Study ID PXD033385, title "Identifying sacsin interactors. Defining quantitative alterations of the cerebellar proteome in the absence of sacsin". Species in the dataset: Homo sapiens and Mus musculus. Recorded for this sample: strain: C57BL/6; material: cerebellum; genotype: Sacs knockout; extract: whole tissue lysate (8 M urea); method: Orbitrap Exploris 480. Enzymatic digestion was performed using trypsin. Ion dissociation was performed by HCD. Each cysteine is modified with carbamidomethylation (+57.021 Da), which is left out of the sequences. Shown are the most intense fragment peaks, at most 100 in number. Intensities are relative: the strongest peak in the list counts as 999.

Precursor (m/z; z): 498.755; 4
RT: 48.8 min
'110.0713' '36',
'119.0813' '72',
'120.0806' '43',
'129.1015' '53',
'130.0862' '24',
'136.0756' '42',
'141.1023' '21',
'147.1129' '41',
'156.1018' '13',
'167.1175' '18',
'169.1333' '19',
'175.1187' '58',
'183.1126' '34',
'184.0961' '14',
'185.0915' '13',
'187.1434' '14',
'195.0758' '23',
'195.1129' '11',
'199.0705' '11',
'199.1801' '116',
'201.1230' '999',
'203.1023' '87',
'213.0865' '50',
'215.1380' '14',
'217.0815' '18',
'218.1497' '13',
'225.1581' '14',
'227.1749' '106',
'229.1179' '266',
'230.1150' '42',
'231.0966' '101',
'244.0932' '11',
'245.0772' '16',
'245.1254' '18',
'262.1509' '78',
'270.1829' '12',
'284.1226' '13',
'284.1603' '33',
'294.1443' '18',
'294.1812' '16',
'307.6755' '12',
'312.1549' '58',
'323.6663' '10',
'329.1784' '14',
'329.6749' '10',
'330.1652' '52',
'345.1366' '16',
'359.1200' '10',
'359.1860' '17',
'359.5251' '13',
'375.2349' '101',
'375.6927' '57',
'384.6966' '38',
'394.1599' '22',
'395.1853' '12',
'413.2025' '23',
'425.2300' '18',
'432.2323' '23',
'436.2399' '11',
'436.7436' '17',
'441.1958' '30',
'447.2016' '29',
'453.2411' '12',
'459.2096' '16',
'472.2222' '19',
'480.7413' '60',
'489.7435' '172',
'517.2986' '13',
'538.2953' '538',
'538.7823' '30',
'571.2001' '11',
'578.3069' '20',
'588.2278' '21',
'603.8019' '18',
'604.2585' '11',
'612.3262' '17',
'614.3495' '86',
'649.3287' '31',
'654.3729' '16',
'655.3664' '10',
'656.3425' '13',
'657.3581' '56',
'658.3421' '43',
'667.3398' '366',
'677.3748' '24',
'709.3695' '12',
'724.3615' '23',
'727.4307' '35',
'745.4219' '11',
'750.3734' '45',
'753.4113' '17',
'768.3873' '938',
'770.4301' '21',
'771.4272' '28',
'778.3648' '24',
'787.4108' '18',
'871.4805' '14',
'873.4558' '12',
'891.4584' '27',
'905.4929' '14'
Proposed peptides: {"LLDDGAGADVIKNDGIYSR": "more likely than not, 75%"}
Fragment ions: y1 175.1187, y2 262.1509, y4 538.2953, y15^2 768.3873, b2 227.1749, y2-17 245.1254, y12-17^2 667.3398, a2 199.1801, internal DGA 244.0932, internal DDGA 359.1200, immonium Y 136.0756